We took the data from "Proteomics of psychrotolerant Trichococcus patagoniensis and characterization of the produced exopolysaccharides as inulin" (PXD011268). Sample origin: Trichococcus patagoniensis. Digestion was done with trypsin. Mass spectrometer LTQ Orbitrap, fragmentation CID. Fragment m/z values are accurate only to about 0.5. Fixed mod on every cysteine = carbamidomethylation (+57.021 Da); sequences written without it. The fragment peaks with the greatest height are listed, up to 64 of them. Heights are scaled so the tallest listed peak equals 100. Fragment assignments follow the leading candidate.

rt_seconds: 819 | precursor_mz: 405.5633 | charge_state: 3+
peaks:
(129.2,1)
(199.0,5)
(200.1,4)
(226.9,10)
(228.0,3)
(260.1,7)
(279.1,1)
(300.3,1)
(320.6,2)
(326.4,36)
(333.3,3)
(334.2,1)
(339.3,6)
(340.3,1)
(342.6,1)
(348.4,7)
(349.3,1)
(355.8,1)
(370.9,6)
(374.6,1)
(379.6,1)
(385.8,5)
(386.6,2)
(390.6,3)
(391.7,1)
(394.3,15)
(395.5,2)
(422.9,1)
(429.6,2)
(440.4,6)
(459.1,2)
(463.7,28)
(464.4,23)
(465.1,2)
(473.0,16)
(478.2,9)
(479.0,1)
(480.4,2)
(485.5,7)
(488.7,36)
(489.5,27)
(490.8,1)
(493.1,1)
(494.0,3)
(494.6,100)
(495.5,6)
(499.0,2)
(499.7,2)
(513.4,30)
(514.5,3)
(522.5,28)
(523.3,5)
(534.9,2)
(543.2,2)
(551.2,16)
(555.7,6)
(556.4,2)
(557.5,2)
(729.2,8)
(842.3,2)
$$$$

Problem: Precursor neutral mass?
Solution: First m/z − 1.00728, then × 3: 1213.668 Da.

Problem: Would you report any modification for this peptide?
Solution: No.

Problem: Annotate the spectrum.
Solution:
260.1: y2
478.2: b10 2+
494.6: y10 2+
551.2: y11 2+

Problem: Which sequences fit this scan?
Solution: ILADANGKGDIK, 99%

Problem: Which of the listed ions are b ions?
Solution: b10.

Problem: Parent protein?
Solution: 33 kDa chaperonin (hslO, A0A2T5IPB4), residues 77 to 88.

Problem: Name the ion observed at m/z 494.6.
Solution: The annotation at m/z 494.6 is y10 2+, which stands for the last 10 residues (ADANGKGDIK), charge 2+.

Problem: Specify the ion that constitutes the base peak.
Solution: Peak at m/z 494.6, assigned y10 2+: the last 10 residues (ADANGKGDIK), charge 2+.